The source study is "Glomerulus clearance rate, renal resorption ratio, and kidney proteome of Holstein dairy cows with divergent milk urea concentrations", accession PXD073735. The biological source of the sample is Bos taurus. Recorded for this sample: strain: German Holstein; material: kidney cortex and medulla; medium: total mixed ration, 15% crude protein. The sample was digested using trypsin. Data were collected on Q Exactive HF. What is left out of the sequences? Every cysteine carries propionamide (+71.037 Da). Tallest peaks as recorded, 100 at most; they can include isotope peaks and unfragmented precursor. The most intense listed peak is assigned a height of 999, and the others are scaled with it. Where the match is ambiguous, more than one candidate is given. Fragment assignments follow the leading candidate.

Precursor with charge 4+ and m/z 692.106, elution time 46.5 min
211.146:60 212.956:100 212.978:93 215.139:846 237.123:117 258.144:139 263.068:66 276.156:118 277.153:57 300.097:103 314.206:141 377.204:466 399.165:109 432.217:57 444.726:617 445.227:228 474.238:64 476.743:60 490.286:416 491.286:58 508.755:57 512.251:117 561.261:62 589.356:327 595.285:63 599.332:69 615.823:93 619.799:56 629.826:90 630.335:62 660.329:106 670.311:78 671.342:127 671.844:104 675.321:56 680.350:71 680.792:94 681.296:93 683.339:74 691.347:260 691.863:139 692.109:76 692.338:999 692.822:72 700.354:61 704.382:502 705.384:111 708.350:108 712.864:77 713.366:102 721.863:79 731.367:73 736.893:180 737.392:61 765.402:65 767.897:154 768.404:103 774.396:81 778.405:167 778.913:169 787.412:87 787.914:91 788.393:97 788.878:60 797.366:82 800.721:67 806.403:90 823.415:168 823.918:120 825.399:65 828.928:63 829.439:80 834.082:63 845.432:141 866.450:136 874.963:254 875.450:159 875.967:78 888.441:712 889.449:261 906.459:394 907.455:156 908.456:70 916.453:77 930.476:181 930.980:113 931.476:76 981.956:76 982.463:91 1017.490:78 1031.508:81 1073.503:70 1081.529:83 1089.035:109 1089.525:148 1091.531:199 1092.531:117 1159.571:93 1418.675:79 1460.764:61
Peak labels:
215.139	b2+
258.144	y2-H2O+
276.156	y2+
314.206	b3+
377.204	y3+
444.726	y7-H2O++
445.227	y7-H2O++ isotope
490.286	y4+
491.286	y4+ isotope
508.755	y8-H2O++
589.356	y5+
599.332	b11++
692.109	prec++++
704.382	y6+
705.384	y6+ isotope
736.893	b13++
737.392	b13++ isotope
778.405	b14-H2O++
778.913	b14-H2O++ isotope
787.412	b14++
787.914	b14++ isotope
828.928	b15-H2O++
829.439	b15-NH3++
866.450	b16++
888.441	y7-H2O+
889.449	y7-H2O+ isotope
906.459	y7+
907.455	y7+ isotope
908.456	y7+ 2nd isotope
930.476	b17++
930.980	b17++ isotope
931.476	b17++ 2nd isotope
1017.490	y8-NH3+
1031.508	b18++
1073.503	y9-H2O+
1081.529	y18-NH3++
1089.035	b19++
1091.531	y9+
1092.531	y9+ isotope
First choice: TIVSSVNKRPDFQTTGQW[Oxidation]DVITEK
Conf.: 0.90
Mods: oxidation on W18; Theoretical neutral mass: 2764.4032 Da; Share of listed intensity explained: 54%; Bonds covered: 13 of 23; Protein match: Flavin-containing monooxygenase 3 (FMO3, Q8HYJ9); Taxon: Bos taurus; Precursor neutral mass: 2764.395 Da; Residues the ladder does not order: T1-I2, S4-D11, F12-Q13, E23-K24